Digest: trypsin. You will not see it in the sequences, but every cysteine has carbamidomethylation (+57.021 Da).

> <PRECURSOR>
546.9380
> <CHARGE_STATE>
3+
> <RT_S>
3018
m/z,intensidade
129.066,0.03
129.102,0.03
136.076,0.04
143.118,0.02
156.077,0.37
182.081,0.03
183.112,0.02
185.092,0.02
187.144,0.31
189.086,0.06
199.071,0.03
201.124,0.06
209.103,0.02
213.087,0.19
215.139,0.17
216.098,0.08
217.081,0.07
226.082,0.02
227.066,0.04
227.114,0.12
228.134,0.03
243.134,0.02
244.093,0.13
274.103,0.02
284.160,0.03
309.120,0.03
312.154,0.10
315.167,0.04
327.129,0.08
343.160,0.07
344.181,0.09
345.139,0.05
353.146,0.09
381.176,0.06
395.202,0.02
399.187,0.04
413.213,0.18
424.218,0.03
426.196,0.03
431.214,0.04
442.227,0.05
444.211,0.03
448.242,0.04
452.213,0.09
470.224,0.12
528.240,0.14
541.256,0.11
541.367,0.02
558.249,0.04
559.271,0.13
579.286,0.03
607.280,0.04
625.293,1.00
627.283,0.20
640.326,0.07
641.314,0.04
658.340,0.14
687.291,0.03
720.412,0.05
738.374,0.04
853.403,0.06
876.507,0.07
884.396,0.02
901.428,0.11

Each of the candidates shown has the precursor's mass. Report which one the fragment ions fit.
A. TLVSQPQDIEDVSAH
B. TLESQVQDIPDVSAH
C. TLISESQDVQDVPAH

The answer is B, TLESQVQDIPDVSAH. The counts of b and y ions that match are 5 for A, 13 for B and 3 for C.

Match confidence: high
Marked peaks: y6 (625.293), y1 (156.077), a2 (187.144), internal-PD (213.087), y4 (413.213), b2 (215.139), y5 (528.240), b6 (658.340), b5 (559.271), internal-QD (244.093), internal-PDVSA (470.224), y2 (227.114), b8 (901.428), parent-NH3+++ (541.256), internal-PDV (312.154), b3 (344.181), internal-SQ (216.098), internal-ESQ-H2O (327.129), b6-H2O (640.326), internal-VQD (343.160), internal-ES (217.081), y8 (853.403), internal-ES-CO (189.086), internal-ESQ (345.139), b6-NH3 (641.314), y6-H2O (607.280), internal-SQV (315.167), y7 (738.374), internal-PDVS (399.187), b4 (431.214), internal-QV (228.134), internal-ES-H2O (199.071), internal-ESQV (444.211), internal-LE (243.134), internal-PD-CO (185.092), y4-H2O (395.202), y2-H2O (209.103), b8-NH3 (884.396)